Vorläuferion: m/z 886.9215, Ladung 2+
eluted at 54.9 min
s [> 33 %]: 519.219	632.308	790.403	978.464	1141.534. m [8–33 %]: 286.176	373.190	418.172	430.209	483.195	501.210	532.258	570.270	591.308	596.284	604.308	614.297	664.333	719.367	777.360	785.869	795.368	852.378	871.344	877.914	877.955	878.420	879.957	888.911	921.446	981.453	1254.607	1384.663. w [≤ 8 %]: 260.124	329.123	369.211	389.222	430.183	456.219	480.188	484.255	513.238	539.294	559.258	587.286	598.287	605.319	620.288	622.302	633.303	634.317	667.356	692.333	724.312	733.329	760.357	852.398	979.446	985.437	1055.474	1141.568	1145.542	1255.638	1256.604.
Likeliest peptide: TTGMGAIYGMAQTTVDR - very high
Modified residues: none | Chemical formula: C73H121N21O26S2 | Calculated mass: 1771.8233 Da | Species: Homo sapiens | Observed mass: 1771.828 Da | Order taken from the database: M4-A6, T13-R17
Peaks accounted for:
591.308 → y5
719.367 → y6
790.403 → y7
921.446 → y8
978.464 → y9
1141.534 → y10
1254.607 → y11
785.869 → y15(2+)
260.124 → b3
519.219 → b6
632.308 → b7
795.368 → b8
852.398 → b9
501.210 → b6-H2O
614.297 → b7-H2O
777.360 → b8-H2O
604.308 → a7
877.914 → parent-H2O(2+)
373.190 → internal MGAI
878.420 → parent-H2O(2+) isotope

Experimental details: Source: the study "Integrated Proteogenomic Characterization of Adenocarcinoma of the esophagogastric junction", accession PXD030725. The sample was taken from Homo sapiens. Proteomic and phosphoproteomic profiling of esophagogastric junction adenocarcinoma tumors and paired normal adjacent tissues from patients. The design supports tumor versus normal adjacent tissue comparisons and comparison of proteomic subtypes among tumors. Protein cleavage by trypsin. Recorded on autoflex.